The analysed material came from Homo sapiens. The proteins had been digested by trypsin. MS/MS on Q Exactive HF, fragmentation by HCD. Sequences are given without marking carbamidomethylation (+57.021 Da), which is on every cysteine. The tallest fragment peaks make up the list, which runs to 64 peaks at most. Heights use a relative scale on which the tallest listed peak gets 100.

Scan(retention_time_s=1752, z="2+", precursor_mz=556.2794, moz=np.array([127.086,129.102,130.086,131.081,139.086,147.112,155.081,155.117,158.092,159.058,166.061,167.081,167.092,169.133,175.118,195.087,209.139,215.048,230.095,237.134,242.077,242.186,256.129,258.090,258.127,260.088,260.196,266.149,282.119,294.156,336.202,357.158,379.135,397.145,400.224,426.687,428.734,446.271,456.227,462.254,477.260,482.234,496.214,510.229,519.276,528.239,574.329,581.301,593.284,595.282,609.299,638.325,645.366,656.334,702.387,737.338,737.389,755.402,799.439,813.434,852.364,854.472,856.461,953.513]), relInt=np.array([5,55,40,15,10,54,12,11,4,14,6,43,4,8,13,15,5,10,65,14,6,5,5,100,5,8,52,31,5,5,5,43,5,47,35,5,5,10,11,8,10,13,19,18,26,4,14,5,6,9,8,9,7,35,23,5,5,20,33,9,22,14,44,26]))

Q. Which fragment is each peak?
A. 147.112 = y1 +K, 260.196 = y2 +L, 462.254 = y4 +SD, 519.276 = y5 +G, 656.334 = y6 +H, 755.402 = y7 +V, 854.472 = y8 +V, 258.090 = b2 +[Delta:H(2)C(2)]-AC, 357.158 = b3 +V, 456.227 = b4 +V, 593.284 = b5 +H, 737.338 = b7 +GS, 852.364 = b8 +D, 426.687 = b8 2+, 129.102 = y1-H2O, 130.086 = y1-NH3, 242.186 = y2-H2O, 638.325 = y6-H2O, 737.389 = y7-H2O, 230.095 = a2, 167.092 = HG-CO internal, 195.087 = HG internal, 209.139 = VH-CO internal, 237.134 = VH internal, 242.077 = GSD-H2O internal, 260.088 = GSD internal, 282.119 = HGS internal, 294.156 = VHG internal, 336.202 = VVH internal, 397.145 = HGSD internal

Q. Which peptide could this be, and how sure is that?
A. [Delta:H(2)C(2)]-ACVVHGSDLK
Match confidence: 0.90
Also possible: n/a

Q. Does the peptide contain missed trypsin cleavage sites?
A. Missed sites: 0.

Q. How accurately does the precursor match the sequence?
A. Against the calculated m/z of 556.2819, the error is -4.4 ppm.